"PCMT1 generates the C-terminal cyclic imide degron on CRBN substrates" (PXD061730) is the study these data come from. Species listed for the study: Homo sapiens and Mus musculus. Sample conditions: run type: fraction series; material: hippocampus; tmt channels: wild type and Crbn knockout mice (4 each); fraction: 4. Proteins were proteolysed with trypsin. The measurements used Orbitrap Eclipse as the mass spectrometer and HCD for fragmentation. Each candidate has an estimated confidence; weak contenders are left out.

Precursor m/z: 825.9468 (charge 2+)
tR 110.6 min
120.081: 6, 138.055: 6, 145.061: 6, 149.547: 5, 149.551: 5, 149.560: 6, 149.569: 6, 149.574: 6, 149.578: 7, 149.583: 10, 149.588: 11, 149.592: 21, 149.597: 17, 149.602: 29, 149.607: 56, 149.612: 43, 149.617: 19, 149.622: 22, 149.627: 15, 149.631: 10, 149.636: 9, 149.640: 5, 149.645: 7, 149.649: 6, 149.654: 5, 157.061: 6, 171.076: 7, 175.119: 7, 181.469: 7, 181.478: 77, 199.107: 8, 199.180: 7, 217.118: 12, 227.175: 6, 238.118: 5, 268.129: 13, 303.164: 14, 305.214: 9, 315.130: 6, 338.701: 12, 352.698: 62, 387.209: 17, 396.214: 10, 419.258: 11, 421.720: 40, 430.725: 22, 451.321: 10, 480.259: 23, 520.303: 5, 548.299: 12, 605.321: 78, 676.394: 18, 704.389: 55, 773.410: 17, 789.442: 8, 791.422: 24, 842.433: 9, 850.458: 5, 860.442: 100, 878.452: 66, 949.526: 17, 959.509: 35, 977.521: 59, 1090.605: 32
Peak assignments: 217.118: y2 +TP | 419.258: b1 +[TMTpro]-N | 548.299: b2 +E | 605.321: b3 +G | 704.389: b4 +V | 791.422: b5 +S | 878.452: b6 +S | 977.521: b7 +V | 1090.605: b8 +L | 199.107: y2-H2O | 773.410: b5-H2O | 860.442: b6-H2O | 959.509: b7-H2O | 520.303: a2 | 676.394: a4 | 850.458: a6 | 949.526: a7 | 145.061: internal-GS | 199.180: internal-LL-CO | 227.175: internal-LL | 305.214: tag ion
Candidate: [TMTpro]-NEGVSSVLLGSSTP
Probability: 99%
Modified residues: a TMTpro tag on the N-terminus
Monoisotopic mass: 1649.8797 Da
Measured neutral mass: 1649.879 Da
Residues whose order the peaks leave open: L9-S12, T13-P14